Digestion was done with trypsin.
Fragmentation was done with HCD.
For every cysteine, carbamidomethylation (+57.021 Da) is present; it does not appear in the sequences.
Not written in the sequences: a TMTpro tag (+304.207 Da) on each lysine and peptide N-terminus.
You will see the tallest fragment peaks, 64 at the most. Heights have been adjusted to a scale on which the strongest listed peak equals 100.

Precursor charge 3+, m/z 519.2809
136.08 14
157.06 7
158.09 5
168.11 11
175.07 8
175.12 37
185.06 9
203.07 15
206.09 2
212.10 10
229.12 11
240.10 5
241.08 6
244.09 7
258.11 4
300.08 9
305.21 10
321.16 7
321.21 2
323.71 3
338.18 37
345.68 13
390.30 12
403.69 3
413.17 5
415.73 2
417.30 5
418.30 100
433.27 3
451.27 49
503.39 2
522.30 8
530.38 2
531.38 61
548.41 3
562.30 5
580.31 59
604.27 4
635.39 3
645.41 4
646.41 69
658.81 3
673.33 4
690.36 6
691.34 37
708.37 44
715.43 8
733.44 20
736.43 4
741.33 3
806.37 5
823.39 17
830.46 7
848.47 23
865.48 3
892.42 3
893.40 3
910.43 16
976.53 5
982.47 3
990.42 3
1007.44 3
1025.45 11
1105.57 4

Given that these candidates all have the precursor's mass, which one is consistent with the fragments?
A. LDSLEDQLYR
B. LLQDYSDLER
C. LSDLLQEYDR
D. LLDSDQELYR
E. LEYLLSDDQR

D, that is, LLDSDQELYR. Matched b and y ions per candidate: 7 for A, 4 for B, 4 for C, 15 for D and 2 for E.

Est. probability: 99%
Ion assignments:
ion	m/z
imm(Y)	136.08
y1-NH3	158.09
internal DS-CO	175.07
y1	175.12
internal DS-H2O	185.06
internal DS	203.07
internal LD	229.12
internal QE-H2O	240.10
internal DQ	244.09
internal QE	258.11
whole tag	305.21
y2-NH3	321.16
y2	338.18
y5-H2O²⁺	345.68
a1	390.30
y6-NH3²⁺	403.69
b1	418.30
y3	451.27
a2	503.39
b2	531.38
y4-H2O	562.30
y4	580.31
b3	646.41
y5-H2O	690.36
y5-NH3	691.34
y5	708.37
b4-H2O	715.43
b4	733.44
y6-NH3	806.37
y6	823.39
b5-H2O	830.46
b5	848.47
y7-H2O	892.42
y7-NH3	893.40
y7	910.43
b6	976.53
y8-H2O	1007.44
y8	1025.45
b7	1105.57